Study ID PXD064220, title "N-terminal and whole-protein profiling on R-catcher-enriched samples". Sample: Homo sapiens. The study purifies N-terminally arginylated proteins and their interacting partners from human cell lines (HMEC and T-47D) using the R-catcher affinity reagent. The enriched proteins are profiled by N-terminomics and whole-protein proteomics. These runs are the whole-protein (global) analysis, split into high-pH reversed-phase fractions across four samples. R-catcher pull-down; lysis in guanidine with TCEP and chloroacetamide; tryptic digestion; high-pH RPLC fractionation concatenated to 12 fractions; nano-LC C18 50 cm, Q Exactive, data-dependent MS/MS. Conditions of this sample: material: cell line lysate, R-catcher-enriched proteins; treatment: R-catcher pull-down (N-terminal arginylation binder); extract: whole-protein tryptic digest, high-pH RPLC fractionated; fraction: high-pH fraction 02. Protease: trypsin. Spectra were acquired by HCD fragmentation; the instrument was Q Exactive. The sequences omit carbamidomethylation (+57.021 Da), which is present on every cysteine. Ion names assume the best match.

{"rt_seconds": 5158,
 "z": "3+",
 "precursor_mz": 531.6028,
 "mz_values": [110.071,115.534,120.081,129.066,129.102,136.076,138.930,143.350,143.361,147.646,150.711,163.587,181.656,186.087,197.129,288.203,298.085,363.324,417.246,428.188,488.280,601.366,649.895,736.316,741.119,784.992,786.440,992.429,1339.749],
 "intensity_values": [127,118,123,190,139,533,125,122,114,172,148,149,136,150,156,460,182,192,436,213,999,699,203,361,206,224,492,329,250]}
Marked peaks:
288.203 y2
417.246 y3
488.280 y4
601.366 y5
786.440 y7
736.316 b6
992.429 b9
129.066 int(AG)
186.087 int(GQ)
136.076 Y immonium
Suggested sequence: DKEAEYAGQLAELR, 90%
PTMs: none
Elemental formula: C68H109N19O25
Mass error: +1.5 ppm
Backbone bonds with an ion: 6 of 13
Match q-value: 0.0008